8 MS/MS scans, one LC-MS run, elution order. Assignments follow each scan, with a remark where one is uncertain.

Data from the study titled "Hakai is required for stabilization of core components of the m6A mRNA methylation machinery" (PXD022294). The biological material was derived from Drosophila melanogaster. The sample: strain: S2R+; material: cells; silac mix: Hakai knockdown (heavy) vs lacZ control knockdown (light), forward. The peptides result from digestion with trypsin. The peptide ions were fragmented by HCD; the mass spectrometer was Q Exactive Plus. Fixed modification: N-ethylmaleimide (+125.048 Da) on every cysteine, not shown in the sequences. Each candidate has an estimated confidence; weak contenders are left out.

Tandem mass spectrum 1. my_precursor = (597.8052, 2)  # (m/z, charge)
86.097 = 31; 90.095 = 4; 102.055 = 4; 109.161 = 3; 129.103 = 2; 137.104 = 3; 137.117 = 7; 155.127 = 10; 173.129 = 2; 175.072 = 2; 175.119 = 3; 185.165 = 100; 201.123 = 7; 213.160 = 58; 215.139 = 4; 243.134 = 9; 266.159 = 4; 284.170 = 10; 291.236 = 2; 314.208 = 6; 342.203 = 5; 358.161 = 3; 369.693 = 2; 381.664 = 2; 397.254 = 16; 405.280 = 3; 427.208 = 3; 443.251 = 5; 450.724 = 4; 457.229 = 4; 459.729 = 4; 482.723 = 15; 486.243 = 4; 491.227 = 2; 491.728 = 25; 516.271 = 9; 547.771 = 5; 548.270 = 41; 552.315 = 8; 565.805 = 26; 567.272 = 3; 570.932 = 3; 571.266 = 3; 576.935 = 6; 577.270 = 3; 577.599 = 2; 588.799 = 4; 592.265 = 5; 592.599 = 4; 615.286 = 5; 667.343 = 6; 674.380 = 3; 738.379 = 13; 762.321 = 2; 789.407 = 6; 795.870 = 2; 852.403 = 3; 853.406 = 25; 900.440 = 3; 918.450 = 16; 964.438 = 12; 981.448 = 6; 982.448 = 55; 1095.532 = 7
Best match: VLEDADM[Oxidation]NK[Label:13C(6)15N(2)]K[Label:13C(6)15N(2)]
Match probability: 0.99
Competing matches: n/a
Elemental formula: C36[13C]12H83N9[15N]4O19S
Organism: Drosophila melanogaster
What each peak is:
185.165: a2
213.160: b2
982.448: y8
548.270: y9++
86.097: imm(L/I)
565.805: precursor-CH4SO++
491.728: y8++
853.406: y7
918.450: y8-CH4SO
482.723: y8-H2O++
738.379: y6
964.438: y8-H2O
155.127: y1
243.134: internal LE
516.271: y9-CH4SO++
552.315: y4
1095.532: y9
137.117: y1-H2O
314.208: a3
667.343: y5
789.407: y7-CH4SO
342.203: b3
215.139: internal LE-CO
102.055: imm(E)
457.229: b4
588.799: precursor-H2O++
459.729: y8-CH4SO++
427.208: y7++
674.380: y6-CH4SO
358.161: internal LED
405.280: y3
291.236: y2
369.693: y6++

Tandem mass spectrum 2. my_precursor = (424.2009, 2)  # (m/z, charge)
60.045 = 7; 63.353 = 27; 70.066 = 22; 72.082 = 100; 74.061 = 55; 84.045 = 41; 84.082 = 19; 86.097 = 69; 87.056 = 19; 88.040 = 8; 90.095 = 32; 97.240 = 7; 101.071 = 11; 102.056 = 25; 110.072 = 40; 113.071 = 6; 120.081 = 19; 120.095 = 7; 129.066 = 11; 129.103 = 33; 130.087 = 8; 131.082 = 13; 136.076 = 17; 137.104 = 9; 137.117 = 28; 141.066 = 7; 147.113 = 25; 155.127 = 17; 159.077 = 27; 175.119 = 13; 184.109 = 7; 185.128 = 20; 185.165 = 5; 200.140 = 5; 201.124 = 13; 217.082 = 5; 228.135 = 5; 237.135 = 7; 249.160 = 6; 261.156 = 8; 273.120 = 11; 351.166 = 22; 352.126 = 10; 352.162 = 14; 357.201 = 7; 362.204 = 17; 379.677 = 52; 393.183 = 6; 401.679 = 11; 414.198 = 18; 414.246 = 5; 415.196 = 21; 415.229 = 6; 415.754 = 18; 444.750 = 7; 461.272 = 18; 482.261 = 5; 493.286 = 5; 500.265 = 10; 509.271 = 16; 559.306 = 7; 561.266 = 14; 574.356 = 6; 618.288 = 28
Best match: AGTGFNDR[Label:13C(6)15N(4)]
Match probability: 0.99
Competing matches: n/a
Elemental formula: C28[13C]6H52N8[15N]4O13
What each peak is:
74.061: imm(T)
379.677: y7-H2O++
618.288: y5
351.166: y6-H2O++
415.196: precursor-H2O++
185.128: y1
120.081: imm(F)
87.056: imm(N)
414.198: y3
561.266: y4
129.066: b2
101.071: a2
88.040: imm(D)

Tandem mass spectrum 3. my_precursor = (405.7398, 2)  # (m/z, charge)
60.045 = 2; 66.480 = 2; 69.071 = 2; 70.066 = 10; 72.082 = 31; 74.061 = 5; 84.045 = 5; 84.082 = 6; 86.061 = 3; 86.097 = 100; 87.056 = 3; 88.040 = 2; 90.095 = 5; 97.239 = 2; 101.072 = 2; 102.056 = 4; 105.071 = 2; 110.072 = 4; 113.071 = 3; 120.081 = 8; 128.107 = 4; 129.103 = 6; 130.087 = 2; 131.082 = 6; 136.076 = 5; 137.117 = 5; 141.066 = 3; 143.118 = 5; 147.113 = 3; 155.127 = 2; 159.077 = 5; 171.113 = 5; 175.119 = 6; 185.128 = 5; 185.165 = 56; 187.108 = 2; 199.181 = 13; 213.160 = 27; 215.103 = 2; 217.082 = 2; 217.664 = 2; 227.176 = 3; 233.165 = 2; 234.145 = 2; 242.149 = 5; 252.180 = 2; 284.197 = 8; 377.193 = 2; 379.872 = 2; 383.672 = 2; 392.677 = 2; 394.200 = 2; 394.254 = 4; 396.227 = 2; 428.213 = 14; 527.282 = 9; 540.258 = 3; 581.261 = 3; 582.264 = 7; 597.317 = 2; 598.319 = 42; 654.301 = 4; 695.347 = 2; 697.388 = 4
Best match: IVAVGEGR[Label:13C(6)15N(4)]
Match probability: 0.99
Competing matches: n/a
Elemental formula: C28[13C]6H61N7[15N]4O11
What each peak is:
86.097: imm(L/I)
185.165: a2
598.319: y6
72.082: imm(V)
213.160: b2
428.213: y4
527.282: y5
284.197: b3
185.128: y1
242.149: y2
143.118: internal VA-CO
84.045: imm(E-H2O)
171.113: internal VA
697.388: y7
102.056: imm(E)

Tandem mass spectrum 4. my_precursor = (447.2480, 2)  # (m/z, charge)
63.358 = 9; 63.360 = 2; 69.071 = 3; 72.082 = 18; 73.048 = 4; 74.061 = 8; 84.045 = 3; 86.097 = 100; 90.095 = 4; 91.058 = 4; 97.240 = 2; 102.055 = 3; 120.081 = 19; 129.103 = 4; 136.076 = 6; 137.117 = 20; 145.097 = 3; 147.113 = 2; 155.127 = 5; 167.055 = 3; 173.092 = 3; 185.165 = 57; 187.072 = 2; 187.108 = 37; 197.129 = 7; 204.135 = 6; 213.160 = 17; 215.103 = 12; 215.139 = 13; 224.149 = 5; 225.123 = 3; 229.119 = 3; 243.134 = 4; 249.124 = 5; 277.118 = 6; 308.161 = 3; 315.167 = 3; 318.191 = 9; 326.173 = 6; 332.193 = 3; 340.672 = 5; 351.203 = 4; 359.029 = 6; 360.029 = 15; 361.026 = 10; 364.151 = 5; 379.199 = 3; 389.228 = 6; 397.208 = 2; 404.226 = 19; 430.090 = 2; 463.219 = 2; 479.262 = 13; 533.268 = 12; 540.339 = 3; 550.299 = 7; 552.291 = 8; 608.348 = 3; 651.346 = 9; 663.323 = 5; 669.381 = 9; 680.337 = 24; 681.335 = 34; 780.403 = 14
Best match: IVEYAYK[Label:13C(6)15N(2)]
Match probability: 0.99
Competing matches: n/a
Elemental formula: C37[13C]6H64N6[15N]2O12
What each peak is:
86.097: imm(L/I)
185.165: a2
681.335: y5
137.117: y1-H2O
72.082: imm(V)
213.160: b2
780.403: y6
318.191: y2
552.291: y4
136.076: imm(Y)
389.228: y3
663.323: y5-H2O
364.151: internal EYA
155.127: y1
102.055: imm(E)
229.119: internal VE
84.045: imm(E-H2O)
463.219: internal VEYA

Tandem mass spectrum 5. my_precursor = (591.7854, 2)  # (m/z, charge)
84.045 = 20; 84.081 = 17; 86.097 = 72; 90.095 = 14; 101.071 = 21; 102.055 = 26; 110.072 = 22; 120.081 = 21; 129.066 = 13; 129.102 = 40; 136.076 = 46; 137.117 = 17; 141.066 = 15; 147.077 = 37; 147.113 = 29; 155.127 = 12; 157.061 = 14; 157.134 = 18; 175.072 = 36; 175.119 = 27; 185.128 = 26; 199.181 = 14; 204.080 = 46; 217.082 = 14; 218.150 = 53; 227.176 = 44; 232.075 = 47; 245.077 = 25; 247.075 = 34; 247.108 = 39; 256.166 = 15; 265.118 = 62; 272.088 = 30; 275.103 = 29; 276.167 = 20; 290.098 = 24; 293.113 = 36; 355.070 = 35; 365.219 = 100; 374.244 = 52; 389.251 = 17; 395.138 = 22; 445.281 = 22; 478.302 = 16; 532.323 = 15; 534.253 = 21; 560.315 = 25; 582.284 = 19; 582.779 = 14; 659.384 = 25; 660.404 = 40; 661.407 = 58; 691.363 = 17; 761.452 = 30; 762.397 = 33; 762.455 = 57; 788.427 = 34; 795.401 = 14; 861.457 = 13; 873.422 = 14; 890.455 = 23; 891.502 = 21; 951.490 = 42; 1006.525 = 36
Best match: [Acetyl]-SYQALENTSK
Match probability: 0.30
Competing matches: anything else (prob. 0.70)
What each peak is:
86.097: imm(L/I)
265.118: a2
136.076: imm(Y)
129.102: y1-H2O
293.113: b2
762.397: y7
275.103: b2-H2O
147.113: y1
102.055: a1
890.455: y8
101.071: imm(Q)
84.045: imm(E-H2O)
691.363: y6
84.081: imm(K-NH3)
582.779: precursor-H2O++

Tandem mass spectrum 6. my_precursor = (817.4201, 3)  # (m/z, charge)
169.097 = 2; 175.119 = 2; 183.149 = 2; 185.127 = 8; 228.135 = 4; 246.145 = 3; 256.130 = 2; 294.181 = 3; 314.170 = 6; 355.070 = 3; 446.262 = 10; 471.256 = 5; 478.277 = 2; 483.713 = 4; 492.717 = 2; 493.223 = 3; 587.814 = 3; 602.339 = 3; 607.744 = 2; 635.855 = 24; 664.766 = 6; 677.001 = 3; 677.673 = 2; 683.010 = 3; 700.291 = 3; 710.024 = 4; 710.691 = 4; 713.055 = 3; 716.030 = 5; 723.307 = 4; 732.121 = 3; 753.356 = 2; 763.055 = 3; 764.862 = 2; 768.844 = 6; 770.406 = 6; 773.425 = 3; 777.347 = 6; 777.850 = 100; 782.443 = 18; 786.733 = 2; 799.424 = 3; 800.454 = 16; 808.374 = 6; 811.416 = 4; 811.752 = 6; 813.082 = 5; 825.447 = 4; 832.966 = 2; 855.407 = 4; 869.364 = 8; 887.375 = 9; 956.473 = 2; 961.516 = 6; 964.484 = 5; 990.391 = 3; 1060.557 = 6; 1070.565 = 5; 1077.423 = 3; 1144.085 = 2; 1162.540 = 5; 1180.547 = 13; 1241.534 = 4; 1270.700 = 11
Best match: no reliable match

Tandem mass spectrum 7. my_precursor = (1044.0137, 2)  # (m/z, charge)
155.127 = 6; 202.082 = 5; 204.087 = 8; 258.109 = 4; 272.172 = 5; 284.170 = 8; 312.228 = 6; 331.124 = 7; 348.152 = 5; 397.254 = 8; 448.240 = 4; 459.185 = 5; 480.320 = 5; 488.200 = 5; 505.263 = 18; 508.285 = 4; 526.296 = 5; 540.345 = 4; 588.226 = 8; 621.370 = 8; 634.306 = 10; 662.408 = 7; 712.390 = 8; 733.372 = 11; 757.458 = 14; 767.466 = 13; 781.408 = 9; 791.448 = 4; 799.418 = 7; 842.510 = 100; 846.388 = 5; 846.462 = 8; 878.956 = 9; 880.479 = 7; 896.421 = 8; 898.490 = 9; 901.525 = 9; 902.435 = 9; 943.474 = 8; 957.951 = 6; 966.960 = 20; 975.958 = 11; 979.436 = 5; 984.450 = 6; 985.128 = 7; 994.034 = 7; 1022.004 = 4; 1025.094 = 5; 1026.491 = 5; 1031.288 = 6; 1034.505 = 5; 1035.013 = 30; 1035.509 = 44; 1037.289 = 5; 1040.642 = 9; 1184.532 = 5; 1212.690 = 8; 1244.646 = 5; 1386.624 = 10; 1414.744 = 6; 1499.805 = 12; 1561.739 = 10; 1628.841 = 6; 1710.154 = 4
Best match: SNEQEGTEGDK[Label:13C(6)15N(2)]IEK[Label:13C(6)15N(2)]ELEK[Label:13C(6)15N(2)]
Match probability: 0.99
Competing matches: n/a
Elemental formula: C66[13C]18H139N17[15N]6O37
What each peak is:
1035.509: precursor-NH3++
1035.013: precursor-H2O++
966.960: b17++
1499.805: y13
1561.739: b14
878.956: y15++
902.435: b16++
1040.642: y8
1212.690: y10
397.254: y3
284.170: y2
588.226: b5
943.474: y16++
662.408: y5
331.124: b3
1628.841: y14
957.951: b17-H2O++
155.127: y1
459.185: b4
202.082: b2
526.296: y4
791.448: y6
508.285: y4-H2O

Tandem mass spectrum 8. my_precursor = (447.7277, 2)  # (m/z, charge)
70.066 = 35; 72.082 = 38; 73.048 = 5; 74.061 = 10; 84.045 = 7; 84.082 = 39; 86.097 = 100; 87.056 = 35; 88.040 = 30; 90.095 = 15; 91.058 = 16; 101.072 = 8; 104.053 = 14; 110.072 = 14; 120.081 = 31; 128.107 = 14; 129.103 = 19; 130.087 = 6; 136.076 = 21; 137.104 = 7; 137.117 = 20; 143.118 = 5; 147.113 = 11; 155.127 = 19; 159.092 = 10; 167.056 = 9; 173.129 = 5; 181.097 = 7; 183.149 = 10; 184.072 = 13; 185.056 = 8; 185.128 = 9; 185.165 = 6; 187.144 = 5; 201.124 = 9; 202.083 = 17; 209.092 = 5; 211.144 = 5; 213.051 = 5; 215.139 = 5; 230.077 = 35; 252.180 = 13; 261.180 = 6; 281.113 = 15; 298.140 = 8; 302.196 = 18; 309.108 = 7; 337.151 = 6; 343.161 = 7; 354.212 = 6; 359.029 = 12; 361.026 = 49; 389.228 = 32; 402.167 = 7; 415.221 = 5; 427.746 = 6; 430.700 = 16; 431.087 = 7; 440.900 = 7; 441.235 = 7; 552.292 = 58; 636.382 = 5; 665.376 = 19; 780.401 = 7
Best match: NDIYSFK[Label:13C(6)15N(2)]
Match probability: 0.99
Competing matches: n/a
Elemental formula: C35[13C]6H59N7[15N]2O13
What each peak is:
86.097: imm(L/I)
552.292: y4
230.077: b2
87.056: a1
389.228: y3
120.081: imm(F)
88.040: imm(D)
136.076: imm(Y)
137.117: y1-H2O
155.127: y1
665.376: y5
302.196: y2
202.083: a2
780.401: y6
343.161: b3
213.051: b2-NH3